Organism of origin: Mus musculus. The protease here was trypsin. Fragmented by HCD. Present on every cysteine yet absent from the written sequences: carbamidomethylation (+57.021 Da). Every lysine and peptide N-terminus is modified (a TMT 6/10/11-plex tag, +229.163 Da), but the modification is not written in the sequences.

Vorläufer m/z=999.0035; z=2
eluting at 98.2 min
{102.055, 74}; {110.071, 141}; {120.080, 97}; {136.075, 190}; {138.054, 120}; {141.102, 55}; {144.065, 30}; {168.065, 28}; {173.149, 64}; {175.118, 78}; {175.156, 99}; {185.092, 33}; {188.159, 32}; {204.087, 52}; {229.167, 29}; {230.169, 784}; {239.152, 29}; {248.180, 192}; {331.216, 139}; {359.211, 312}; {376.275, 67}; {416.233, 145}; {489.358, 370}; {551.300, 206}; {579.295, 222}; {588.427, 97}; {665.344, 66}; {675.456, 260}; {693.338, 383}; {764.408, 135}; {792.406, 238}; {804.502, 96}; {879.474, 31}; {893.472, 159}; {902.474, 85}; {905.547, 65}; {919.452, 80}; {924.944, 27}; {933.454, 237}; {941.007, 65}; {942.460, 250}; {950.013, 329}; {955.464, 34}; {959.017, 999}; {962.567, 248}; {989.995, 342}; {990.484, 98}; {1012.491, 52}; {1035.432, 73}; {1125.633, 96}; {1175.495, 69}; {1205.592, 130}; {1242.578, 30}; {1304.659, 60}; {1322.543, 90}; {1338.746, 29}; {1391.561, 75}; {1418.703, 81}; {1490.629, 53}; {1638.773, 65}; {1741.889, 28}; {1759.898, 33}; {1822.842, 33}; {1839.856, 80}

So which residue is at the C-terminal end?
Leucine or isoleucine (L/I)

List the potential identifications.
EGYNVY[+79.9663]GTESVKI 99%

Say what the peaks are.
  102.06 imm(E)
  136.08 imm(Y)
  230.17 intact tag
  331.22 a1
  359.21 b1
  416.23 b2
  489.36 y2
  551.30 a3
  579.30 b3
  588.43 y3
  665.34 a4
  675.46 y4
  693.34 b4
  764.41 a5
  792.41 b5
  804.50 y5
  905.55 y6
  924.94 b12-NH3(2+)
  933.45 b12(2+)
  950.01 precursor-H3PO4(2+)
  962.57 y7
  990.00 precursor-H2O(2+)
  990.48 precursor-NH3(2+)
  1035.43 b6
  1175.50 b8-H2O
  1205.59 y8
  1304.66 y9
  1322.54 b9
  1391.56 b10-H2O
  1418.70 y10
  1490.63 b11-H2O